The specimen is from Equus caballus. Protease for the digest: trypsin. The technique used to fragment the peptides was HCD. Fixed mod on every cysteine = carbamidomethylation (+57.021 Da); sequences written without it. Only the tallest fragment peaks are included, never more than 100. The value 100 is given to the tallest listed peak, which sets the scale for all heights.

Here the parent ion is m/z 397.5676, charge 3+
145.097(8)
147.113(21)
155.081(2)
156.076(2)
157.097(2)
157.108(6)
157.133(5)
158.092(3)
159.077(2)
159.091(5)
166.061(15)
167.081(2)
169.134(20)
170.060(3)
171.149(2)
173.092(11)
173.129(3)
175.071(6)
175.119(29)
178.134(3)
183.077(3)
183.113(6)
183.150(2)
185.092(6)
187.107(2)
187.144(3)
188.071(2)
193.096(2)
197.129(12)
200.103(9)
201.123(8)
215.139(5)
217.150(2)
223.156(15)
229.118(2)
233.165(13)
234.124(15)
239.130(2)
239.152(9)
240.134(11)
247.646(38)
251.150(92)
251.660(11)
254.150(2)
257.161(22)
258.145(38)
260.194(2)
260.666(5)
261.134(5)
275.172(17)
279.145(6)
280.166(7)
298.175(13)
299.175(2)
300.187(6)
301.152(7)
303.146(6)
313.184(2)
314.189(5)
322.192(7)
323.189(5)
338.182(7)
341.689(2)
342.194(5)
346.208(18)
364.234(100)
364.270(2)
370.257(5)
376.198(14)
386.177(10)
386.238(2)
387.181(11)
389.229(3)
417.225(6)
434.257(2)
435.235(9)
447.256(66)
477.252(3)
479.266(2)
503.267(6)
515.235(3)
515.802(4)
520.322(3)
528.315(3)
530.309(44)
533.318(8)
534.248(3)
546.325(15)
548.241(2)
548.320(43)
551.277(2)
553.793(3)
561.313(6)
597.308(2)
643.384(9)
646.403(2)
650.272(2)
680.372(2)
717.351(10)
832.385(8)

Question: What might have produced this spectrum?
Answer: IHLPSPVTAQK [99%]

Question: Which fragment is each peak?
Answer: 145.097 int TA-CO, 147.113 y1, 155.081 int TA-H2O, 157.097 int PS-CO, 167.081 int PS-H2O, 169.134 int PV-CO, 173.092 int TA, 173.129 int VT-CO, 183.113 int VT-H2O, 185.092 int PS, 197.129 int PV, 200.103 int AQ, 201.123 int VT, 223.156 a2, 251.150 b2, 257.161 y2-H2O, 258.145 y2-NH3, 275.172 y2, 280.166 int LPS-H2O, 298.175 int LPS, 301.152 int TAQ, 313.184 y6-H2O++, 314.189 y9+++, 322.192 y6++, 323.189 b6++, 346.208 y3, 364.234 b3, 435.235 int HLPS, 447.256 y4, 520.322 a5, 528.315 y5-H2O, 530.309 b5-H2O, 546.325 y5, 548.320 b5, 643.384 y6